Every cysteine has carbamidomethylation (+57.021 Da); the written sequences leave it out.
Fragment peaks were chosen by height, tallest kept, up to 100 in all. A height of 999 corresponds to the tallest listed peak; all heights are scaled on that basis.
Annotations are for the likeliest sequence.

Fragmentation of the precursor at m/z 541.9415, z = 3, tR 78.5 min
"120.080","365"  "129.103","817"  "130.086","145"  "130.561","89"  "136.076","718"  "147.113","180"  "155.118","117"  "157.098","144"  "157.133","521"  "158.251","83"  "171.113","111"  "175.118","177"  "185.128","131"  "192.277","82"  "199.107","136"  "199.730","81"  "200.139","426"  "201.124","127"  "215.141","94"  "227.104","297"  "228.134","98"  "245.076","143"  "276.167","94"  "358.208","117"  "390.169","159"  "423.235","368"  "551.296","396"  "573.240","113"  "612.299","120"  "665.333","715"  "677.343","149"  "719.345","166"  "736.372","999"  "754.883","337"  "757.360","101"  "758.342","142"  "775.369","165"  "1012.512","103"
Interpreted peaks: y(1) = 175.118; y(2) = 276.167; y(3) = 423.235; y(4) = 551.296; y(5) = 665.333; y(6) = 736.372; y(8) = 1012.512; b(2) = 185.128; b(6) = 612.299; b(7) = 775.369; y(6)-NH3 = 719.345; b(7)-H2O = 757.360; b(7)-NH3 = 758.342; a(2) = 157.133; PE-CO internal = 199.107; LN-CO internal = 200.139; PE internal = 227.104; LN internal = 228.134; PEY internal = 390.169; imm(F) = 120.080; imm(Y) = 136.076
Interpretation: ALNSPEYIANQFTR (0.99)
PTMs: none
Calculated mass: 1622.8053 Da
Mass error: -1.6 ppm
Share of listed intensity explained: 69%
Bonds covered: 9 of 13
Taxon: Bacillus subtilis

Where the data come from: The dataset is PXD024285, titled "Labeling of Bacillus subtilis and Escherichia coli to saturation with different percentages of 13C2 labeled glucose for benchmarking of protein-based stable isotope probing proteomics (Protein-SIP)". Organisms in this study: Escherichia coli and Bacillus subtilis subsp. subtilis 6051-HGW. Sample details: strain: ATCC 6051; material: cells; medium: Bacillus minimal medium with glucose; treatment: glucose-2-13C labeling; dose: 0% 13C2 glucose (natural abundance). The protein sample was treated with trypsin for digestion. Spectra were recorded on Q Exactive Plus using HCD fragmentation.